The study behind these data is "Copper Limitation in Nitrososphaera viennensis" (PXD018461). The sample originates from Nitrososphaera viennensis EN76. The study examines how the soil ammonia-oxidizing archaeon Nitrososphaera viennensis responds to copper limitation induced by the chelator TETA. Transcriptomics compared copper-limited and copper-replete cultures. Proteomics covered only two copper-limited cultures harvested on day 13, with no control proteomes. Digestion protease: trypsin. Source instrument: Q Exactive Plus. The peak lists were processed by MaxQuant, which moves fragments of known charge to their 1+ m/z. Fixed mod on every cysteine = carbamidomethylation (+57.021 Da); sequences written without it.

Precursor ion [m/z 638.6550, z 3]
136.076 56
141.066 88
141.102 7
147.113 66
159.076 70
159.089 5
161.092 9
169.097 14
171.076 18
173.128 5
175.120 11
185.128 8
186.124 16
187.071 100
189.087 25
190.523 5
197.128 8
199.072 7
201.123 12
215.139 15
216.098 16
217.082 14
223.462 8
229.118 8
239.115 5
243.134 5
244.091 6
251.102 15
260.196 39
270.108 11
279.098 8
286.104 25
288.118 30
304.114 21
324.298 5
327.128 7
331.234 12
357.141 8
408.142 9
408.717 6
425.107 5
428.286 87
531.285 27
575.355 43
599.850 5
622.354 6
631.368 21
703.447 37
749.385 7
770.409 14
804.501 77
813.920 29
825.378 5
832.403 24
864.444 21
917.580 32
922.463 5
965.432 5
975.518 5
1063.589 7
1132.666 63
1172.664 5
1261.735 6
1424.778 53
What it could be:
- ADTSDYESQLTKFPALK	99%
Calculated monoisotopic mass: 1912.9418 Da; Intensity explained: 77%; Backbone bonds with an ion: 13 of 16; Protein: Putative Mg-chelatase subunit (NVIE_008220, A0A060HIB4); Residues: 473-489; Neutral mass: 1912.943 Da; Order not shown by the fragments: A1-D2, Y6-E7, S8-Q9
Peak annotations:
187.07: b2
428.29: y4
804.50: y7
159.08: a2
147.11: y1
1132.67: y10
136.08: imm Y
1424.78: y12
575.36: y5
260.20: y2
703.45: y6
917.58: y8
288.12: b3
813.92: y14(2+)
189.09: TS internal
286.10: DTS-18 internal
864.44: y15(2+)
304.11: DTS internal
171.08: TS-18 internal
216.10: SQ internal
251.10: DY-28 internal
215.14: LT internal
217.08: DT internal
169.10: PA internal
770.41: y13(2+)
331.23: y3
270.11: b3-18
161.09: TS-28 internal
408.14: DYE internal
279.10: DY internal
197.13: LT-18 internal
357.14: b4-18
185.13: AL internal
199.07: DT-18 internal
141.10: PA-28 internal
622.35: y11-18(2+)